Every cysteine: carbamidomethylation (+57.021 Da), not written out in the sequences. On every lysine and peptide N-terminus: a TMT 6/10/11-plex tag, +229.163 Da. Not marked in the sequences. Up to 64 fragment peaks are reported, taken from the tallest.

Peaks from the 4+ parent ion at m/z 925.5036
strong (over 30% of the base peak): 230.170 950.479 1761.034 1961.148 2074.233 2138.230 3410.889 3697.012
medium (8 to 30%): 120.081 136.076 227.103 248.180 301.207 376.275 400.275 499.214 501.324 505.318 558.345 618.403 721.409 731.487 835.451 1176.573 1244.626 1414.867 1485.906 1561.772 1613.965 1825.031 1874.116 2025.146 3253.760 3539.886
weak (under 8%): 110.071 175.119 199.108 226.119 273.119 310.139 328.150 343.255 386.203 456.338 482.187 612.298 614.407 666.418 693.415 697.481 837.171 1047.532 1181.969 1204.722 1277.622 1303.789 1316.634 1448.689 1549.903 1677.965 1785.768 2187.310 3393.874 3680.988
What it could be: {"AVTGYNDPETGNIISLFQAM[Oxidation]NKELIEK": 0.99}
Modified residues: oxidation on M20
Formula: C156[13C]12H271N36[15N]3O51S
Mass error: +0.2 ppm
Bond coverage: 21 of 26
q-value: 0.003
Protein: Desmoplakin (DSP, P15924)
Taxon: Homo sapiens
Explained peaks: 120.081 = immonium F, 136.076 = immonium Y, 199.108 = int PE-CO, 227.103 = int PE, 230.170 = intact tag, 273.119 = int TGN, 301.207 = b1, 310.139 = int PET-H2O, 328.150 = int PET, 376.275 = y1, 386.203 = int TGNI, 400.275 = b2, 499.214 = int PETGN, 501.324 = b3, 505.318 = y2, 558.345 = b4, 612.298 = int PETGNI, 618.403 = y3, 666.418 = y7++, 693.415 = a5, 721.409 = b5, 731.487 = y4, 835.451 = b6, 950.479 = b7, 1047.532 = b8, 1176.573 = b9, 1277.622 = b10, 1316.634 = b11-H2O, 1414.867 = y8-CH4SO, 1448.689 = b12, 1485.906 = y9-CH4SO, 1549.903 = y9, 1561.772 = b13, 1613.965 = y10-CH4SO, 1677.965 = y10, 1761.034 = y11-CH4SO, 1825.031 = y11, 1874.116 = y12-CH4SO, 1961.148 = y13-CH4SO, 2025.146 = y13, 2074.233 = y14-CH4SO, 2138.230 = y14, 2187.310 = y15-CH4SO

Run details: Species: Homo sapiens. The digest was prepared with trypsin. Measurements were performed with Q Exactive HF-X as the instrument. Fragments with a clear isotope pattern were recalculated as singly charged ions.